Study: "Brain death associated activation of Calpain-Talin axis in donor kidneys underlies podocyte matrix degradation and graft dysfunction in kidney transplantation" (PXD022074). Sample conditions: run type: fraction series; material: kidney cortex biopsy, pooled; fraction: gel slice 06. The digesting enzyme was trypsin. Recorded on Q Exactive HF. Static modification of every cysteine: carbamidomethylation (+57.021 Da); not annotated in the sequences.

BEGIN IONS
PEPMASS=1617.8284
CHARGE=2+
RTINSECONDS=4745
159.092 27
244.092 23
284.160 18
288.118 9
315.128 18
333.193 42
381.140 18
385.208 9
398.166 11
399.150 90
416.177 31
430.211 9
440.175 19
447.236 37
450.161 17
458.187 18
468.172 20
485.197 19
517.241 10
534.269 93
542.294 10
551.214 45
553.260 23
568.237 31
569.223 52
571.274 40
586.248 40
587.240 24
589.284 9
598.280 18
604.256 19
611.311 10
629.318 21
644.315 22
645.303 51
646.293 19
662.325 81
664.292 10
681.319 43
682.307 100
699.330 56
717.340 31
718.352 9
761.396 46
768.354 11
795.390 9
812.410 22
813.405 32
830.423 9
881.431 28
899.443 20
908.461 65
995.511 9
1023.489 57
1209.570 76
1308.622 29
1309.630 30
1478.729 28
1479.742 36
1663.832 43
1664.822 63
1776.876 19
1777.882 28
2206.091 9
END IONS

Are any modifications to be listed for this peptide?
No reportable modification.

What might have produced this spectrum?
QDATSTIISITNNVIGQGLVWDFVQSNWK
Probability: 98%
Alternatives: none

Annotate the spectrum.
159.092,W immonium
244.092,b2
288.118,int(DAT)
315.128,b3
333.193,y2
398.166,b4-H2O
399.150,b4-NH3
416.177,b4
430.211,y3-NH3
447.236,y3
485.197,b5-H2O
517.241,y4-NH3
534.269,y4
586.248,b6-H2O
604.256,b6
644.315,y5-H2O
645.303,y5-NH3
662.325,y5
699.330,b7-H2O
717.340,b7
761.396,y6
812.410,b8-H2O
813.405,b8-NH3
830.423,b8
899.443,b9-H2O
908.461,y7
995.511,y17^2
1023.489,y8
1209.570,y9
1308.622,y10
1309.630,y10 isotope
1478.729,y12
1479.742,y12 isotope
1663.832,y14
1664.822,y14 isotope

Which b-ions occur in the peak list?
b2, b3, b4, b6, b7 and b8.

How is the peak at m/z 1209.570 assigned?
m/z 1209.570 corresponds to y9, i.e. the last 9 residues (WDFVQSNWK), charge 1+.

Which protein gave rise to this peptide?
Aminopeptidase N (ANPEP, P15144), residues 857 to 885.